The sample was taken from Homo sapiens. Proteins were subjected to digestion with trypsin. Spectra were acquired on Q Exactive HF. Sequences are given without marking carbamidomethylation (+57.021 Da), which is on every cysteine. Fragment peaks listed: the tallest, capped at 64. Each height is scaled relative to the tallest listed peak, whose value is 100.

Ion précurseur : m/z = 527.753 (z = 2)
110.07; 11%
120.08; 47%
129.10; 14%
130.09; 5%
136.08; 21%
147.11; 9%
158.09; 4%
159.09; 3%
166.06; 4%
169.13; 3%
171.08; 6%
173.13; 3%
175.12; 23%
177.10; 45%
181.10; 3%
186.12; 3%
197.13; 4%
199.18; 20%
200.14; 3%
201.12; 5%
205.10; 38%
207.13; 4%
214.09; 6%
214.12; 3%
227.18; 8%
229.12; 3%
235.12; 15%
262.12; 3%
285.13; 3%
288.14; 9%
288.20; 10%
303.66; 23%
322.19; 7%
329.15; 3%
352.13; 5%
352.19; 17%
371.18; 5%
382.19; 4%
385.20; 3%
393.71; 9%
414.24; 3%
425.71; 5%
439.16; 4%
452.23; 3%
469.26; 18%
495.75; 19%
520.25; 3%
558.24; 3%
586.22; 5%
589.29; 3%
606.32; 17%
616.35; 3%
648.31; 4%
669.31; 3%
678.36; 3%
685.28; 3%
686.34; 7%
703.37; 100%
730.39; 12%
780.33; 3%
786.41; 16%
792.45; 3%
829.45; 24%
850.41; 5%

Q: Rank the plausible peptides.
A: GFM(ox)PHFFR
Confidence: confident, 99%
Lower-ranked matches: none in contention

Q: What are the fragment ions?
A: 175.12: y1; 322.19: y2; 469.26: y3; 606.32: y4; 303.66: y4++; 703.37: y5; 352.19: y5++; 850.41: y6; 425.71: y6++; 205.10: b2; 352.13: b3; 158.09: y1-NH3; 452.23: y3-NH3; 589.29: y4-NH3; 686.34: y5-NH3; 786.41: y6-CH4SO; 393.71: y6-CH4SO++; 288.14: b3-CH4SO; 177.10: a2; 495.75: parent-CH4SO++; 235.12: int PH; 382.19: int PHF; 110.07: imm. H; 120.08: imm. F

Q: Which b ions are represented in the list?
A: b2 and b3.

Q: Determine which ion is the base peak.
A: m/z 703.37 represents y5, namely the last 5 residues (PHFFR), charge 1+.

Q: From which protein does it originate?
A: Plasminogen activator inhibitor 1 (SERPINE1, P05121), residues 131 to 138.